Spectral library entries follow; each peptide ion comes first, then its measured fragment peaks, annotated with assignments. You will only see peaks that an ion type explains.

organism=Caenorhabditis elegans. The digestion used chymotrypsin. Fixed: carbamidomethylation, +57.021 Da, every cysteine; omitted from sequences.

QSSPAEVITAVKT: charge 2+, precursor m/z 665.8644
188.103 : 25.68% [a2] | 198.088 : 47.89% [b2-H2O] | 216.098 : 60.60% [b2] | 230.150 : 20.28% [y2-H2O] | 248.161 : 98.18% [y2]
268.166 : 19.46% [internal ITA-H2O] | 285.120 : 38.87% [b3-H2O] | 286.177 : 21.61% [internal ITA] | 298.140 : 100.00% [internal PAE] | 303.130 : 21.12% [b3]
347.230 : 19.11% [y3] | 383.156 : 35.15% [b4-NH3] | 385.173 : 18.39% [internal SPAE] | 385.245 : 21.44% [internal VITA] | 397.209 : 61.75% [internal PAEV]
418.267 : 25.40% [y4] | 454.194 : 31.55% [b5-NH3] | 510.294 : 25.66% [internal PAEVI] | 519.313 : 38.54% [y5] | 582.253 : 39.53% [b6-H2O]
632.398 : 32.23% [y6] | 681.321 : 46.43% [b7-H2O] | 731.468 : 26.47% [y7] | 794.405 : 20.90% [b8-H2O] | 860.510 : 29.65% [y8]
931.544 : 27.12% [y9] | 966.490 : 33.66% [b10-H2O] | 1028.598 : 33.19% [y10]
Match confidence: high, 99%

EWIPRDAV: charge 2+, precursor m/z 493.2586
118.086 : 1.18% [y1] | 159.092 : 1.76% [immonium W] | 254.161 : 5.28% [internal PR] | 288.135 : 15.03% [a2] | 298.119 : 12.23% [b2-H2O]
316.130 : 6.18% [b2] | 369.189 : 4.50% [internal PRD] | 440.226 : 4.17% [internal PRDA] | 443.225 : 2.11% [y4-NH3] | 460.252 : 4.35% [y4]
539.294 : 1.51% [y5-H2O] | 540.279 : 4.19% [y5-NH3] | 557.305 : 100.00% [y5] | 670.389 : 20.78% [y6] | 779.384 : 2.67% [b6-H2O]
850.420 : 1.07% [b7-H2O] | 856.467 : 1.10% [y7]
Match confidence: high, 99%

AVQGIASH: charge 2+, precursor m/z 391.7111
86.097 : 5.81% [immonium L/I] | 101.071 : 14.32% [immonium Q] | 110.072 : 17.15% [immonium H] | 143.118 : 100.00% [a2] | 156.077 : 91.36% [y1]
171.113 : 25.78% [b2] | 185.129 : 1.17% [internal IA] | 186.088 : 9.61% [internal QG] | 225.099 : 29.49% [y2-H2O] | 228.135 : 3.36% [internal VQ]
242.151 : 5.18% [internal GIA] | 243.109 : 67.38% [y2] | 271.177 : 2.19% [a3] | 281.162 : 8.61% [b3-H2O] | 296.136 : 11.11% [y3-H2O]
314.147 : 50.98% [y3] | 329.183 : 1.45% [internal GIAS] | 356.194 : 1.30% [b4] | 370.209 : 1.55% [internal QGIA] | 409.221 : 1.53% [y4-H2O]
427.231 : 8.01% [y4] | 466.243 : 2.44% [y5-H2O] | 484.253 : 14.04% [y5] | 594.301 : 32.25% [y6-H2O] | 595.286 : 10.59% [y6-NH3]
612.312 : 1.21% [y6]
Match confidence: high, 99%

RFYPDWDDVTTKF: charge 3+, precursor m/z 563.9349
159.091 : 55.42% [immonium W] | 166.086 : 11.88% [y1] | 185.093 : 4.42% [internal PD-CO] | 187.108 : 10.77% [internal DV-CO] | 201.124 : 5.48% [internal VT]
203.066 : 4.17% [internal DD-CO] | 203.103 : 2.96% [internal TT] | 212.140 : 5.60% [internal TK-H2O] | 213.087 : 7.26% [internal PD] | 215.103 : 3.65% [internal DV]
230.150 : 24.69% [internal TK] | 231.061 : 4.72% [internal DD] | 277.155 : 3.58% [y2-NH3] | 287.150 : 3.56% [b2-NH3] | 294.181 : 24.72% [y2]
302.113 : 4.72% [internal DW] | 304.177 : 6.38% [b2] | 331.198 : 4.61% [internal TTK] | 395.229 : 11.36% [y3] | 417.140 : 4.01% [internal DWD]
439.246 : 22.28% [a3] | 467.241 : 55.62% [b3] | 496.277 : 22.41% [y4] | 514.191 : 4.42% [internal PDWD] | 595.348 : 6.55% [y5]
629.219 : 4.02% [internal PDWDD] | 662.297 : 6.83% [b5-NH3] | 679.321 : 100.00% [b5] | 710.373 : 12.65% [y6] | 825.400 : 6.95% [y7]
865.398 : 3.67% [b6] | 980.424 : 10.13% [b7] | 1077.439 : 6.84% [b8-H2O] | 1095.453 : 41.11% [b8] | 1126.507 : 3.19% [y9]
Match confidence: high, 99%